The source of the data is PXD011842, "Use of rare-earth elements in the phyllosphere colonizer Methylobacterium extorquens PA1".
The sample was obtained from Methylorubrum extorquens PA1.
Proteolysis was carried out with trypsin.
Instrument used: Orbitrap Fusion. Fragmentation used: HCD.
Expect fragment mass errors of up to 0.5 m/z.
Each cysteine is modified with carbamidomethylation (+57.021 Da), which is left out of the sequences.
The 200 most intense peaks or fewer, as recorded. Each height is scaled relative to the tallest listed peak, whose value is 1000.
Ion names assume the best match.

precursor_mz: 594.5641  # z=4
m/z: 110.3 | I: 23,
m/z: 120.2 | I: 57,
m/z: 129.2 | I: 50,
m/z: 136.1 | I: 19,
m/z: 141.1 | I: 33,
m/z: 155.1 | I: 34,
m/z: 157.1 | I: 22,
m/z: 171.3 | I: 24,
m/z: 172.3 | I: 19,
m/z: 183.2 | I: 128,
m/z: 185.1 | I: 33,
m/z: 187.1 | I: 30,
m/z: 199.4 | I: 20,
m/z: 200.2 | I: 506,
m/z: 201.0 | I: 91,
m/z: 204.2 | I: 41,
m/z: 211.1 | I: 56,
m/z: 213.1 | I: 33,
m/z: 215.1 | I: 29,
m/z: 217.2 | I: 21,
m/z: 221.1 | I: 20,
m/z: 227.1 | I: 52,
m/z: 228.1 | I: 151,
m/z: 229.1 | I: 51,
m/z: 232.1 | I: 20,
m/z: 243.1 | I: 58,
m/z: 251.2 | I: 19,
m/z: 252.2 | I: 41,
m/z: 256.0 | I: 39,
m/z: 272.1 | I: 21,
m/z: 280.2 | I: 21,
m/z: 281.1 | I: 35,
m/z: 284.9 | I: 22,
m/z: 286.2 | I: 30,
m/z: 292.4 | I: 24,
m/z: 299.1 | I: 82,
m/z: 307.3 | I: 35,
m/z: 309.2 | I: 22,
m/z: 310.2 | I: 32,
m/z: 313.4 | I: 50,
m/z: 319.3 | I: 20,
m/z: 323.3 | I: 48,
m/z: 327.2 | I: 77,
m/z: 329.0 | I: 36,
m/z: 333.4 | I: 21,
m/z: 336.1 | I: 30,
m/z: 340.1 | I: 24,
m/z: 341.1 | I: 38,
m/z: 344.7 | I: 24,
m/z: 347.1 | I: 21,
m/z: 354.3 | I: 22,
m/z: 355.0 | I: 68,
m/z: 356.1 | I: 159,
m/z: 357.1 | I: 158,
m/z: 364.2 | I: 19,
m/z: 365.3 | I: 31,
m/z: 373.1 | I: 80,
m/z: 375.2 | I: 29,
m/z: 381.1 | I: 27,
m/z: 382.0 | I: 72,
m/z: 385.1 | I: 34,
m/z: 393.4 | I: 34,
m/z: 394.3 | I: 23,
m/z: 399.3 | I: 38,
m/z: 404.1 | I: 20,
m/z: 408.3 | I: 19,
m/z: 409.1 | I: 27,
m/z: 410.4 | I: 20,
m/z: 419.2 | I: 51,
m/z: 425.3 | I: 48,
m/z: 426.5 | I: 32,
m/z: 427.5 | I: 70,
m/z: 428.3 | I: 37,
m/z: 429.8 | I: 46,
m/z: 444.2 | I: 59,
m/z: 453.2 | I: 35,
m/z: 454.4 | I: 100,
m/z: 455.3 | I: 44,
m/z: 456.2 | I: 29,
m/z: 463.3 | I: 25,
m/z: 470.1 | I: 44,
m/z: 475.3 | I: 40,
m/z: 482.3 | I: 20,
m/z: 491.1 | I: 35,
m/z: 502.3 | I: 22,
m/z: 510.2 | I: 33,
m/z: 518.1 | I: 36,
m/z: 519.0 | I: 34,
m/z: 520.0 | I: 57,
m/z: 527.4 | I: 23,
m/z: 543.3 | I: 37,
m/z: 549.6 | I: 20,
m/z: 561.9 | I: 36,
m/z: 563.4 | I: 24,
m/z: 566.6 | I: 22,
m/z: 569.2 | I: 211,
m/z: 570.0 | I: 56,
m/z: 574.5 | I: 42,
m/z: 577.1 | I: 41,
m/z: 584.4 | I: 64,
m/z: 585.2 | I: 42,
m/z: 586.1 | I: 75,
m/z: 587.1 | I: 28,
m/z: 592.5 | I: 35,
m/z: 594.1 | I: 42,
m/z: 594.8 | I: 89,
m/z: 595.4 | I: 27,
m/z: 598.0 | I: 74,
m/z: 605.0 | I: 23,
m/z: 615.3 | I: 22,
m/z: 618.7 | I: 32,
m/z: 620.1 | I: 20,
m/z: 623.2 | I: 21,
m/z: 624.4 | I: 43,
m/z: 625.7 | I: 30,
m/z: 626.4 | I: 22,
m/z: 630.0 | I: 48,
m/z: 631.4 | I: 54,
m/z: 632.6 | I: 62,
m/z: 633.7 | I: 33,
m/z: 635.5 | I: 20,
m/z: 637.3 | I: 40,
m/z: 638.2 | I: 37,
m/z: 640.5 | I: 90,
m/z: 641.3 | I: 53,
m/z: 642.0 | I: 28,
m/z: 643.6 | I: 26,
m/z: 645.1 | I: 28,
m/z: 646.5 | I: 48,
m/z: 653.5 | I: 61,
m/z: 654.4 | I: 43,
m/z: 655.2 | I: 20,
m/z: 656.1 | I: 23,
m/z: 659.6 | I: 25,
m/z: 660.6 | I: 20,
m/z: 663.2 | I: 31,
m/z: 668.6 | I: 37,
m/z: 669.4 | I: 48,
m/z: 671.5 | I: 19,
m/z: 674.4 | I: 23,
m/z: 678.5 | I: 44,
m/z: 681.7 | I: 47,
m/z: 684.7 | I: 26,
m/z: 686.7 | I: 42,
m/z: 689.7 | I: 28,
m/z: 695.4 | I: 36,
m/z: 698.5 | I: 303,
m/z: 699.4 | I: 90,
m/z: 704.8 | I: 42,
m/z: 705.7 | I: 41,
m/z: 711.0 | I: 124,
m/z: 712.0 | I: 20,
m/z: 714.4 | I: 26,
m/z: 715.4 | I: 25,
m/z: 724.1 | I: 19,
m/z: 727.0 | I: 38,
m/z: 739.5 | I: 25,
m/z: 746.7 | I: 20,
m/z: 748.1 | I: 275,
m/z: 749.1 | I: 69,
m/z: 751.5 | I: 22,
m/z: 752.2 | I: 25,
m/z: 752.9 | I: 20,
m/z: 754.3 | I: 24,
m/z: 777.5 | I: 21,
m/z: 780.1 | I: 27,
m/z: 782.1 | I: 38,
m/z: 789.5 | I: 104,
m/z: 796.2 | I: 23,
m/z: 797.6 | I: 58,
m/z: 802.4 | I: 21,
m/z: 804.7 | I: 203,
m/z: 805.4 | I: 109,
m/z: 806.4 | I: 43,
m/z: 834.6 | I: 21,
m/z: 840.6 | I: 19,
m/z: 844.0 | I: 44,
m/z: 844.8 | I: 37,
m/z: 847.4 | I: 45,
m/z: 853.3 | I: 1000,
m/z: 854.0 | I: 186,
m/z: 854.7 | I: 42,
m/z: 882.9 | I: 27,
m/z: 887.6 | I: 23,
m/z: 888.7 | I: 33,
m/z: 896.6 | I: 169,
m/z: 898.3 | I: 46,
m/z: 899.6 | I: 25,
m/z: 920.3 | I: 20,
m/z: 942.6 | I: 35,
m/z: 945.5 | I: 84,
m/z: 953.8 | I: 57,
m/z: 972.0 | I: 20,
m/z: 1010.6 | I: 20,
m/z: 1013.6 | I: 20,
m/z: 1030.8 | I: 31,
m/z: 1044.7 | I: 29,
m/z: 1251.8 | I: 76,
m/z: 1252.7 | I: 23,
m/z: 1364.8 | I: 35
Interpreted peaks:
  200.2 a2
  204.2 y2
  228.1 b2
  299.1 b3
  341.1 y3
  356.1 b4
  454.4 y4
  569.2 y5 or y15^3
  640.5 y6 or y11^2
  698.5 y12^2
  748.1 y13^2
  804.7 y14^2
  853.3 y15^2
  896.6 y16^2
Suggested sequence: NIAGNNSPLVDLERELADLHGK
Posterior probability: 99%
PTMs: none
Molecular formula: C101H167N31O35
Theoretical neutral mass: 2374.2241 Da
Mass error: +1.3 ppm
Neutral mass: 2374.227 Da